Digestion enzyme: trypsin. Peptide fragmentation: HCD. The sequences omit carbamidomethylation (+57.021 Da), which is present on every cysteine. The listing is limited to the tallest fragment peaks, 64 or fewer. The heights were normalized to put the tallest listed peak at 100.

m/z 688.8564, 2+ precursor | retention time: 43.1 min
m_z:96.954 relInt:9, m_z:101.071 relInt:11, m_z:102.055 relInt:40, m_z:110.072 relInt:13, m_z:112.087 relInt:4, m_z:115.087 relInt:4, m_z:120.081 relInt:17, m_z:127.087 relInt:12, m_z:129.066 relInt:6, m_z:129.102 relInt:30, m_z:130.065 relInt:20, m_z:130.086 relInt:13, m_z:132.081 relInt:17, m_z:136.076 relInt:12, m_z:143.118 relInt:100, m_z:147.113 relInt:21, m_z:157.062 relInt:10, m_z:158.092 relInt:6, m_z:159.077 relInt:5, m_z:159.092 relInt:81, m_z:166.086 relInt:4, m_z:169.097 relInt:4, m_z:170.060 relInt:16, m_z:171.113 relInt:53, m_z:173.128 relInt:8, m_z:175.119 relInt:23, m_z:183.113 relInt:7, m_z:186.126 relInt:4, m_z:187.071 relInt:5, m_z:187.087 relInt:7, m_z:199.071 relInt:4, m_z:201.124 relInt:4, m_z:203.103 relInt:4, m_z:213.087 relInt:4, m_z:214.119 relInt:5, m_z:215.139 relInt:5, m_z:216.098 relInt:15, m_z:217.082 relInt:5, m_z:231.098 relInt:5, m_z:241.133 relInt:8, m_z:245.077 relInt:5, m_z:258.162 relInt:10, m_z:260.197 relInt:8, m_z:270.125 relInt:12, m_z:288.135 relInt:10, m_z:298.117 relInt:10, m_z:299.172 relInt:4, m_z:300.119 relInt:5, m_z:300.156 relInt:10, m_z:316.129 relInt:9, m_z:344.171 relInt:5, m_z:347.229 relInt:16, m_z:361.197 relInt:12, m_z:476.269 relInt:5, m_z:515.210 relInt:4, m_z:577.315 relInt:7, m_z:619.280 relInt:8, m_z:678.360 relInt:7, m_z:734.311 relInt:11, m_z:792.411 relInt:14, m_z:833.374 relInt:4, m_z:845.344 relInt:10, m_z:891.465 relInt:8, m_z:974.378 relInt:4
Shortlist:
  GLEWVNTTESLK (99%)
Molecular formula: C61H97N15O21; Precursor mass error: -0.1 ppm; Intensity explained: 60%; Residues whose order the peaks leave open: G1-L2, W4-V5
Annotation: 102.055 (Imm-E); 129.102 (y1-H2O); 130.086 (y1-NH3); 143.118 (a2); 147.113 (y1); 159.092 (Imm-W); 171.113 (b2); 173.128 (SL-CO internal); 183.113 (SL-H2O internal); 199.071 (ES-H2O internal); 201.124 (SL internal); 203.103 (TT internal); 213.087 (TE-H2O internal); 214.119 (VN internal); 216.098 (NT internal); 217.082 (ES internal); 231.098 (TE internal); 260.197 (y2); 288.135 (EW-CO internal); 298.117 (EW-H2O internal); 300.156 (b3); 316.129 (EW internal); 347.229 (y3); 476.269 (y4); 577.315 (y5); 678.360 (y6); 792.411 (y7)